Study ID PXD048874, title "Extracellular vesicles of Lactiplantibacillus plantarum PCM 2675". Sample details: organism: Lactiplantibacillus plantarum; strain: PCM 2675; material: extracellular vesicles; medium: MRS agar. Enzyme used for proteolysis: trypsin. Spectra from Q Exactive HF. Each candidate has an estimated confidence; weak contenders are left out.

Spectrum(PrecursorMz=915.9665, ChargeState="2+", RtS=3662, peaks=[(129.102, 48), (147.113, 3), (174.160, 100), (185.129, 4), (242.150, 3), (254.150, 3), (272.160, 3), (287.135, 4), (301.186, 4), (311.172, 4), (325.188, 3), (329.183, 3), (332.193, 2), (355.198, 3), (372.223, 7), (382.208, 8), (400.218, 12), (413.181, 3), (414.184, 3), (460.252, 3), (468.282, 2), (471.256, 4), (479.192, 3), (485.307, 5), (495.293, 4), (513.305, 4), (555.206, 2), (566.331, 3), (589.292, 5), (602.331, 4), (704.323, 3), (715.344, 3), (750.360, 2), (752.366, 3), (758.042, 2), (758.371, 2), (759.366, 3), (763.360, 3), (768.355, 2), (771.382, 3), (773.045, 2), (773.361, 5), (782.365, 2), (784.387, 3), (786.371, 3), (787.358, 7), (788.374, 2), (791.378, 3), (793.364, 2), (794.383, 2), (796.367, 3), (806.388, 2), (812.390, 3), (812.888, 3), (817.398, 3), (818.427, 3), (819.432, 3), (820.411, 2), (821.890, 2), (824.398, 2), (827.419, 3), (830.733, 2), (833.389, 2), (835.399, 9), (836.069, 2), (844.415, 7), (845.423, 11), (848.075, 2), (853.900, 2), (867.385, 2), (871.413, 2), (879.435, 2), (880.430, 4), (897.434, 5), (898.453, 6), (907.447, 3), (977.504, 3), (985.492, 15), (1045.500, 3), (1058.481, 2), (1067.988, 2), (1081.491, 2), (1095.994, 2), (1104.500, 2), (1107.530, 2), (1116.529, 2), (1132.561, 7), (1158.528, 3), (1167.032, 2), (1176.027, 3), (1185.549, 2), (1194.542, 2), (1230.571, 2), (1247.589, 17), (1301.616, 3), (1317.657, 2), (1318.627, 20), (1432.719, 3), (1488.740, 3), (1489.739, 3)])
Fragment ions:
m/z 147.113: y1
m/z 332.193: y3
m/z 460.252: y4
m/z 589.292: y5
m/z 704.323: y6
m/z 817.398: y7
m/z 985.492: y9
m/z 1132.561: y10
m/z 1247.589: y11
m/z 1318.627: y12
m/z 1488.740: y14
m/z 185.129: b2
m/z 272.160: b3
m/z 400.218: b5
m/z 513.305: b6
m/z 129.102: y1-H2O
m/z 897.434: y8-NH3
m/z 1230.571: y11-NH3
m/z 771.382: y15-H2O 2+
m/z 254.150: b3-H2O
m/z 325.188: b4-H2O
m/z 382.208: b5-H2O
m/z 495.293: b6-H2O
m/z 566.331: b7-H2O
m/z 372.223: a5
m/z 485.307: a6
m/z 907.447: prec-NH3 2+
m/z 242.150: internal AGI
m/z 287.135: internal ASAG
m/z 329.183: internal SAGI
m/z 1489.739: y14 M+1
Peptide: IASAGIAN(deam)FAPLDEQNAK [99%]
Mods: deamidation on N8; Molecular formula: C80H127N21O28; Precursor mass error: +1.4 ppm; Intensity explained: 41%; Bonds covered: 14 of 17; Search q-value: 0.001; Order not shown by the fragments: I1-A2, A10-P11, N16-A17